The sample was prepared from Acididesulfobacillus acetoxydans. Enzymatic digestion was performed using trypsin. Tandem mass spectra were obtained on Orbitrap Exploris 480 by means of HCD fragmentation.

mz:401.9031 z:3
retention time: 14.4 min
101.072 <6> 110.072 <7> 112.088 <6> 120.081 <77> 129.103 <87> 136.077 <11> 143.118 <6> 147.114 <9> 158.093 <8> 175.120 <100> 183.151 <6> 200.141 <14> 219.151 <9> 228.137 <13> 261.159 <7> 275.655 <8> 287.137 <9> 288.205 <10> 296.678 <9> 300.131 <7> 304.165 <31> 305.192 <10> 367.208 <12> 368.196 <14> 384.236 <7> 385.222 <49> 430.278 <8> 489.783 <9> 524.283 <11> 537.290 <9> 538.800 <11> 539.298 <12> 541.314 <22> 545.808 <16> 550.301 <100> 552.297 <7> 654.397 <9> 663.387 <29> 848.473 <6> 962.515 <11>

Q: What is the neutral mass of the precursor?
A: 1202.687 Da, i.e. (m/z − 1.00728) × 3.

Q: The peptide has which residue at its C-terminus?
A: It is arginine (R).

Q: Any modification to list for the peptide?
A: No reportable modification.

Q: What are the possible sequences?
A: IKNGQLFVER, secure

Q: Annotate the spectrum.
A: 101.072 Imm-Q | 112.088 Imm-R-NH3 | 120.081 Imm-F | 158.093 y1-NH3 | 175.120 y1 | 275.655 y4++ | 287.137 y2-NH3 | 300.131 internal-NGQ | 304.165 y2 | 385.222 y3-H2O | 524.283 b5-NH3 | 537.290 y9-NH3++ | 541.314 b5 | 545.808 y9++ | 550.301 y4 | 654.397 b6 | 663.387 y5 | 848.473 y7 | 962.515 y8